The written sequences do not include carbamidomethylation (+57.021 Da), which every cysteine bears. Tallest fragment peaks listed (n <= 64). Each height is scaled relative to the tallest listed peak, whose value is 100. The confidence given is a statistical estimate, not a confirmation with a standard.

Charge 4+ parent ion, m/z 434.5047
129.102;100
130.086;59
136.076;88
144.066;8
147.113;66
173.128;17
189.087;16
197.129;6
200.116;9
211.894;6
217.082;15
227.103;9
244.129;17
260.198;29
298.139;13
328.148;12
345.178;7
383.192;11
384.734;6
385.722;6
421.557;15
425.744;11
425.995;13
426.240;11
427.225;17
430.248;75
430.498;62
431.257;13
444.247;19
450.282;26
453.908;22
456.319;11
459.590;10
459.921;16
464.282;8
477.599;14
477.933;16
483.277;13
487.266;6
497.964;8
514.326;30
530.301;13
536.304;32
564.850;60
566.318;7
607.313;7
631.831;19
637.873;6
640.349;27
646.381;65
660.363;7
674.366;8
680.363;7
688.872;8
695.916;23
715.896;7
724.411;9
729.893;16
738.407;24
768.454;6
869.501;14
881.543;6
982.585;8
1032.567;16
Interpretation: KDTVYTKGRVMPVLK (prob. 0.99)
Chemical formula: C78H135N21O21S
Calculated mass: 1733.9862 Da
Mass error: +2.0 ppm
Backbone bonds with an ion: 11 of 14
Protein's organism: Homo sapiens
Observed mass: 1733.990 Da
Fragment matches:
- 129.102: y1-H2O
- 136.076: immonium Y
- 430.248: prec-NH3(4+)
- 147.113: y1
- 646.381: y11(2+)
- 430.498: prec-NH3(4+) 13C
- 564.850: y10(2+)
- 130.086: y1-NH3
- 536.304: y14(3+)
- 514.326: y9(2+)
- 260.198: y2
- 640.349: b11(2+)
- 450.282: y8(2+)
- 738.407: b13(2+)
- 695.916: y12(2+)
- 631.831: b11-NH3(2+)
- 444.247: b4
- 244.129: b2
- 459.921: b12(3+) 13C
- 729.893: b13-NH3(2+)
- 189.087: int. DT-CO
- 217.082: int. DT
- 530.301: b14(3+)
- 431.257: y11(3+)
- 328.148: b3-NH3
- 426.240: b4-H2O
- 456.319: y4
- 459.590: b12(3+)
- 227.103: b2-NH3
- 497.964: y13(3+)
- 464.282: y12(3+)
- 688.872: b12(2+)
- 345.178: b3
- 566.318: b10-NH3(2+)
- 680.363: b12-NH3(2+)
- 607.313: b5
- 637.873: y11-NH3(2+)
- 197.129: int. PV

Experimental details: The sample was obtained from Homo sapiens. The study asks whether peptides from dietary cow's milk proteins pass into human breast milk. Breast milk from mothers drinking a cup of bovine milk daily was compared, in blinded assays, with milk from mothers on a strict dairy-free diet, using LC-MS/MS peptide identification alongside Western blot and ELISA. Sample conditions: material: breast milk. The method of fragmentation was HCD.